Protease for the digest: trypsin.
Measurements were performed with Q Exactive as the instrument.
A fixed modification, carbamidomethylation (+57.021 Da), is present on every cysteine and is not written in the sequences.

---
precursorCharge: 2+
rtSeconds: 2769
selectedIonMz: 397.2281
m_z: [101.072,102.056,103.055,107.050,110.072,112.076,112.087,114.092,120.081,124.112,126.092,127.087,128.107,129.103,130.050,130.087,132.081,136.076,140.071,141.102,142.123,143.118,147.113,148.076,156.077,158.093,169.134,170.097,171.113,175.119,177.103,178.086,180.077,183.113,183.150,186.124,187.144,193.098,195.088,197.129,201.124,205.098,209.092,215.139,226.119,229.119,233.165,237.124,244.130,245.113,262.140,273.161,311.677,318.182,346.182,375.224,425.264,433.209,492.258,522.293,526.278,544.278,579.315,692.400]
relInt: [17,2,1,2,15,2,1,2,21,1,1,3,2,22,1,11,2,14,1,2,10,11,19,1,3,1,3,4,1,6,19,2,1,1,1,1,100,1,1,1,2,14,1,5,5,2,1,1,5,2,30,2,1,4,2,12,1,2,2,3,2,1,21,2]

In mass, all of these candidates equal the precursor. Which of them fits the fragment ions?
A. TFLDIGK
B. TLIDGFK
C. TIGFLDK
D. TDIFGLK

C, that is, TIGFLDK. The matched b and y ions number 2 for A, 4 for B, 7 for C and 2 for D.

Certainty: 99%
Peak labels: imm F at 120.081; y1-H2O at 129.103; y1-NH3 at 130.087; int(IG-CO) at 143.118; y1 at 147.113; int(IG) at 171.113; int(GF-CO) at 177.103; a2 at 187.144; b2-H2O at 197.129; int(LD-CO) at 201.124; int(GF) at 205.098; b2 at 215.139; int(LD) at 229.119; y2-H2O at 244.130; y2-NH3 at 245.113; y2 at 262.140; int(IGF) at 318.182; y3 at 375.224; int(GFLD) at 433.209; y4 at 522.293; y5 at 579.315; y6 at 692.400